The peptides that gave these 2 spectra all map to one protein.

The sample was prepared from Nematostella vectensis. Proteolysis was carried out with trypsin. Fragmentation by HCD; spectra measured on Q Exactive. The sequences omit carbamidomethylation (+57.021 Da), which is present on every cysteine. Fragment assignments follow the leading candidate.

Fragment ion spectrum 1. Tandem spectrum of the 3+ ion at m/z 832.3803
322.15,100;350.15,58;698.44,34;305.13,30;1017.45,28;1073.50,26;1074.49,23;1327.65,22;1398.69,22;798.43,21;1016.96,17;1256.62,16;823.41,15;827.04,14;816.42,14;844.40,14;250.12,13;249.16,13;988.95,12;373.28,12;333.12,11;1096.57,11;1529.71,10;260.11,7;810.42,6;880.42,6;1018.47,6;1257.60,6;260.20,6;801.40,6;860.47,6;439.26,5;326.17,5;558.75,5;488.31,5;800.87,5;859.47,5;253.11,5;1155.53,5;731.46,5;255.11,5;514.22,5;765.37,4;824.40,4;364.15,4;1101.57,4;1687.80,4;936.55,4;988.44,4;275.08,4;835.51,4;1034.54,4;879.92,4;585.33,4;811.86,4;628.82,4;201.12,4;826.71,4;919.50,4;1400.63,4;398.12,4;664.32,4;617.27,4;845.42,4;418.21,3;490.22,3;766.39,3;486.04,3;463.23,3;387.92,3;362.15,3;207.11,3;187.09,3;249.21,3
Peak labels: 322.15 a2, 350.15 b2, 698.44 y6, 1073.50 y20(2+), 1327.65 y11, 1398.69 y12, 1016.96 y19(2+), 1256.62 y10, 844.40 y15(2+), 373.28 y3, 1096.57 y9, 1529.71 y13, 880.42 y16(2+) 13C, 260.20 y2, 439.26 internal PLDL, 326.17 internal PLD, 488.31 y4, 800.87 y14(2+), 765.37 y13(2+), 1687.80 y15, 936.55 y8, 988.44 y18(2+), 275.08 internal GGC, 835.51 y7, 879.92 y16(2+), 628.82 y10(2+), 826.71 p-NH3(3+), 664.32 y11(2+), 463.23 b3
Sequence: WYLGGCASAMAACCTHPLDLLK (99%)

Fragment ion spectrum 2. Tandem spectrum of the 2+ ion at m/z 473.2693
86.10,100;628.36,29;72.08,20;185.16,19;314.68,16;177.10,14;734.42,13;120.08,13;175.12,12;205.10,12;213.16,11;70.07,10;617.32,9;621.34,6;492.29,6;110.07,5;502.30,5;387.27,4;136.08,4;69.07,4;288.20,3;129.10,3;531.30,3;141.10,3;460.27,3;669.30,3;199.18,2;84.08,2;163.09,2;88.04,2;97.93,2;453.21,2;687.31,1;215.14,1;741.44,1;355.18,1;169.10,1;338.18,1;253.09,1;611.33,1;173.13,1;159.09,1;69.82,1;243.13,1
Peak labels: 86.10 imm L/I, 628.36 y5, 72.08 imm V, 314.68 y5(2+), 177.10 a2, 120.08 imm F, 175.12 y1, 205.10 b2, 70.07 imm P, 531.30 y4, 141.10 internal PA-CO, 460.27 y3, 741.44 y6, 355.18 internal PAW, 169.10 internal PA, 611.33 y5-NH3, 159.09 imm W
Sequence: GFIPAWVR (99%)
Apparently also in the isolation window: SLHDFSIDDVLR [z=3] - 288.20 y2, 338.18 b3, 387.27 y3, 453.21 b4, 502.30 y4, 617.32 y5, 687.31 b6

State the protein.
Mitochondrial dicarboxylate carrier (NEMVEDRAFT_v1g189804, A7SH35).

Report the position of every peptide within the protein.
WYLGGCASAMAACCTHPLDLLK (23-44), GFIPAWVR (268-275).

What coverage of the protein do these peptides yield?
30 of 299 amino acid residues (10%).